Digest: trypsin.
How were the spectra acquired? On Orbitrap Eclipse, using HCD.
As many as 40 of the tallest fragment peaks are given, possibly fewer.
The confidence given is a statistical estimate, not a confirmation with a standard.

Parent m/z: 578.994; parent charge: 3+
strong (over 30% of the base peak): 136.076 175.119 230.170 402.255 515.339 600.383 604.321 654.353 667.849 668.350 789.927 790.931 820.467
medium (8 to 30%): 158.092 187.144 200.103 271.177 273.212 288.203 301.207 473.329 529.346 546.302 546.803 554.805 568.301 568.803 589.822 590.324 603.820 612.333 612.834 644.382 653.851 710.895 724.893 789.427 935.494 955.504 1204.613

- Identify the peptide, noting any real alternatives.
  * [TMT6plex]-ATIERDGYAQILR	almost certain

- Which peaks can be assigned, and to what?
    175.12 y1+
  288.20 y2+
  529.35 y4+
  600.38 y5+
  820.47 y7+
  935.49 y8+
  546.30 y9++
  301.21 b1+
  402.26 b2+
  515.34 b3+
  644.38 b4+
  568.30 b8++
  603.82 b9++
  667.85 b10++
  158.09 y1-NH3+
  271.18 y2-NH3+
  955.50 b7-NH3+
  273.21 a1+
  200.10 AQ internal
  136.08 imm. Y
  230.17 cleaved tag
  546.80 y9++ isotope
  568.80 b8++ isotope
  604.32 b9++ isotope
  668.35 b10++ isotope

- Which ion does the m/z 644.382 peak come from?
  m/z 644.382 is identified as b4+, representing the first 4 residues (ATIE), charge 1+.

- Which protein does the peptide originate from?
  Aconitate hydratase, mitochondrial (Aco2, Q99KI0), residues 425 to 437.